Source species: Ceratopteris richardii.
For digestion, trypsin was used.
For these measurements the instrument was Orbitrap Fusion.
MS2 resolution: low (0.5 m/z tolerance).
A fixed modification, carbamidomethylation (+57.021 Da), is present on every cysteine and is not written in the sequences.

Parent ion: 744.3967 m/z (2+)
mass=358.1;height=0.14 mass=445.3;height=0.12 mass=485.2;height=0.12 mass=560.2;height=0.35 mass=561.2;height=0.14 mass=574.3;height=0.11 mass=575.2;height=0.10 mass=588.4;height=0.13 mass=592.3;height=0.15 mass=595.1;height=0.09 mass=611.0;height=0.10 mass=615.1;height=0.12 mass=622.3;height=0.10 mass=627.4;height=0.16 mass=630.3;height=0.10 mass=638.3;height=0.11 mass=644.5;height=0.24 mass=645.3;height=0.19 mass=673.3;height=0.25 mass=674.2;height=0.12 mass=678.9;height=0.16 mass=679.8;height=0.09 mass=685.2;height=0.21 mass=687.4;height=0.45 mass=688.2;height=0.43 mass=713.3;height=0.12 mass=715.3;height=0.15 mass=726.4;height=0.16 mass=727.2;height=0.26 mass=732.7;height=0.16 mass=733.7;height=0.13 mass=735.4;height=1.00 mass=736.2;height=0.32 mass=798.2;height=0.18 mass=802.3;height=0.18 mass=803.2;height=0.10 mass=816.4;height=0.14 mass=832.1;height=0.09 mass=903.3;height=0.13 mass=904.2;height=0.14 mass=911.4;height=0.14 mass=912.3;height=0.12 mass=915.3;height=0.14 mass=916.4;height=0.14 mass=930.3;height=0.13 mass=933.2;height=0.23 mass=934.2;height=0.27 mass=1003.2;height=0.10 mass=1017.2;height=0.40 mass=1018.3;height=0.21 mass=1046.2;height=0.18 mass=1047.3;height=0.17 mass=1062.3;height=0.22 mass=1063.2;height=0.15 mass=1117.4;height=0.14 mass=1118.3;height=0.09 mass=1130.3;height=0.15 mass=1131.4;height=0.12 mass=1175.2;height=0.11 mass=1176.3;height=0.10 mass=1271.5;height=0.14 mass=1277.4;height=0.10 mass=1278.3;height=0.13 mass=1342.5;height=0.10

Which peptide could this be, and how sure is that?
* LPFLNTDLEVNGR: confident, 99%

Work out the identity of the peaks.
358.1 (b3+), 445.3 (y4+), 574.3 (y5+), 687.4 (y6+), 688.2 (y12++), 735.4 (precursor-H2O++), 802.3 (y7+), 803.2 (y7+ M+1), 903.3 (y8+), 1017.2 (y9+), 1018.3 (y9+ M+1), 1130.3 (y10+), 1131.4 (y10+ M+1), 1277.4 (y11+)

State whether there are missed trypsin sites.
Zero.

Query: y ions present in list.
y4, y5, y6, y7, y8, y9, y10, y11 and y12.